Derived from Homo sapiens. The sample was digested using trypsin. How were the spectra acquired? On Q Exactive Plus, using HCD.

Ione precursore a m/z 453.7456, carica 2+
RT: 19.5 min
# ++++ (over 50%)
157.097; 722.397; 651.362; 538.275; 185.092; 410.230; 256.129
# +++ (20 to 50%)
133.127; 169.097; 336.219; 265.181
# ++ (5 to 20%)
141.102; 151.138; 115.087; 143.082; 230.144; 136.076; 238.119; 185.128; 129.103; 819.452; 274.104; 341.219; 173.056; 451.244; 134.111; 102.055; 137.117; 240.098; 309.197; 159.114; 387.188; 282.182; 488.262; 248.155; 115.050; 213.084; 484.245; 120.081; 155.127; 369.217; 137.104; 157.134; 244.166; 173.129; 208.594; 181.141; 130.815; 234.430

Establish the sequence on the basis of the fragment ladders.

The precursor has m/z 453.7456 and charge 2+, which gives a neutral mass of 905.477 Da.

Take water plus a proton (19.018) as the start and read the y series from the C-terminus:
y1 151.138: +132.120 = K(+4.03)
y2 265.181: +114.043 = N
y3 336.219: +71.038 = A
y4 451.244: +115.025 = D
y5 538.275: +87.031 = S
y6 651.362: +113.087 = L/I
y7 722.397: +71.035 = A
y8 819.452: +97.055 = P
Delta mass, final y ion to intact peptide (MH+): 87.03 = S

b series, N-terminal end first, starting from the mass of a proton (1.007):
b2 185.092: +184.085 = possibly P + S (order not shown)
b3 256.129: +71.037 = A
b4 369.217: +113.088 = L/I

Match = SPALSDANK(+4.03), mass (calc.) = 905.476 Da. These steps cannot tell L from I.

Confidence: near certain
Assignments: y1-H2O 133.13, y1-NH3 134.11, internal PA-CO 141.10, y1 151.14, a2 157.10, internal AL-CO 157.13, internal PA 169.10, b2 185.09, internal AL 185.13, b3-H2O 238.12, y2-NH3 248.16, b3 256.13, y2 265.18, internal SDA 274.10, internal PAL 282.18, y3 336.22, a4 341.22, b4 369.22, internal ALSD 387.19, y8 2+ 410.23, y4 451.24, internal PALSD 484.25, y5 538.28, y6 651.36, y7 722.40, y8 819.45